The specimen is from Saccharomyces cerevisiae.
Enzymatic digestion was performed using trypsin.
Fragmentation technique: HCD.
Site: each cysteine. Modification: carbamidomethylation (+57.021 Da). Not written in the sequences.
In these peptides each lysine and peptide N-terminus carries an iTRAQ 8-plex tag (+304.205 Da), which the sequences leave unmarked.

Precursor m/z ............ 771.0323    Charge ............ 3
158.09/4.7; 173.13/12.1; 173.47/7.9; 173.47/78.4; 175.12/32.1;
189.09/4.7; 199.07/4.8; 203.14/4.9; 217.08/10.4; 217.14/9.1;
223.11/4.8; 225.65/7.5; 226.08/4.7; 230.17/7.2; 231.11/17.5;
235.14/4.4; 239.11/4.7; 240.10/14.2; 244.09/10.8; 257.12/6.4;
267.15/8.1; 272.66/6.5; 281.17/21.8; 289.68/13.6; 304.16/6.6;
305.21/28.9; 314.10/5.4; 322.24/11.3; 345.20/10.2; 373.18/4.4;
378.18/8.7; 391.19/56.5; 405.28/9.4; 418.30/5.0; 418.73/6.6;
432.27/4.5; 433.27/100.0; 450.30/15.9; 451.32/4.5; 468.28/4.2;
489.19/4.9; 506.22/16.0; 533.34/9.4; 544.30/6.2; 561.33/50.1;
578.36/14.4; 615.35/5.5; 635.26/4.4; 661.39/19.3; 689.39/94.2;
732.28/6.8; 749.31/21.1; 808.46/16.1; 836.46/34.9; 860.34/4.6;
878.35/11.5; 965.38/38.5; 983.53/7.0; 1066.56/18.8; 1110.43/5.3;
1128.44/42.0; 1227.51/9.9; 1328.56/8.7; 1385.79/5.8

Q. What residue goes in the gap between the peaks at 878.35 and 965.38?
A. Measured gap 87.03 versus residue mass 87.03: a match to serine (S).

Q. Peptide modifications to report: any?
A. No modification to report.

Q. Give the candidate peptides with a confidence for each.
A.
1. QQQFFTVYSENEDSER | 0.99

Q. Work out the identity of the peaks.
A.
y1-NH3: 158.09
y1: 175.12
int SE-CO: 189.09
int SE-H2O: 199.07
int SE: 217.08
int EN-H2O: 226.08
int EN: 244.09
int QQ: 257.12
y2: 304.16
tag ion: 305.21
y3-H2O: 373.18
y3: 391.19
a1: 405.28
b1: 433.27
y4-NH3: 489.19
y4: 506.22
a2: 533.34
b2-NH3: 544.30
b2: 561.33
y5: 635.26
a3: 661.39
b3: 689.39
y6-NH3: 732.28
y6: 749.31
a4: 808.46
b4: 836.46
y7-H2O: 860.34
y7: 878.35
y8: 965.38
b5: 983.53
b6-H2O: 1066.56
y9-H2O: 1110.43
y9: 1128.44
y10: 1227.51
y11: 1328.56

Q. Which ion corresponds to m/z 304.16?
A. Ion y2 is the peak at m/z 304.16: the last 2 residues (ER), charge 1+.